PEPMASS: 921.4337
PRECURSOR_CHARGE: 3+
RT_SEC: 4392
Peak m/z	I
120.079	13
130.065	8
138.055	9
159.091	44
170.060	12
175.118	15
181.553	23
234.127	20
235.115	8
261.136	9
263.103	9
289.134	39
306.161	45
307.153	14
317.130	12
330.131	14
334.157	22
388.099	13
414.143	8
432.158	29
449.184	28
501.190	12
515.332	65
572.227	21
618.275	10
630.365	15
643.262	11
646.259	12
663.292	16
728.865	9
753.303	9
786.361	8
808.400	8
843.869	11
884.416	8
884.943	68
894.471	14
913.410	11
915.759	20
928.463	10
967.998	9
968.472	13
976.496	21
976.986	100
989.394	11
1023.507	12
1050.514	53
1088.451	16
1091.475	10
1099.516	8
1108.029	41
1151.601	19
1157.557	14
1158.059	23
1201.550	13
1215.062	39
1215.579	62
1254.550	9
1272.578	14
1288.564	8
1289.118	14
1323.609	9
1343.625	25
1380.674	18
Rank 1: WFDVDFPSPGPHGGDKETYN[Deamidated]NIIR
Assignment confidence: 0.98
Alternatives: nothing close
Modified residues: deamidation on N20; Molecular formula: C126H176N32O39; Error: +0.7 ppm; Explained intensity: 57%; Cleavages seen: 15 of 23; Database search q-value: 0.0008; From protein: Mucin-5AC (MUC5AC, P98088); Precursor neutral mass: 2761.279 Da
Fragment matches:
immonium F: 120.079
immonium W: 159.091
y1: 175.118
int. FD: 263.103
a2: 306.161
int. DVD: 330.131
b2: 334.157
b3: 449.184
y4: 515.332
y5: 630.365
y16 2+: 884.943
y7: 894.471
prec-NH3 3+: 915.759
y17 2+: 928.463
y18-NH3 2+: 968.472
y18 2+: 976.986
y8: 1023.507
y19 2+: 1050.514
b9: 1091.475
y20-NH3 2+: 1099.516
y20 2+: 1108.029
y9: 1151.601
y21 2+: 1157.557
y21 2+ isotope: 1158.059
y22 2+: 1215.062
y12: 1380.674

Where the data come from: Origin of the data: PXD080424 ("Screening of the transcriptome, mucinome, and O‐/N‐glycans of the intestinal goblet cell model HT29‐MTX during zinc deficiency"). Derived from Homo sapiens. Proteins were cut into peptides with trypsin. Which instrument and fragmentation? Orbitrap Eclipse and HCD.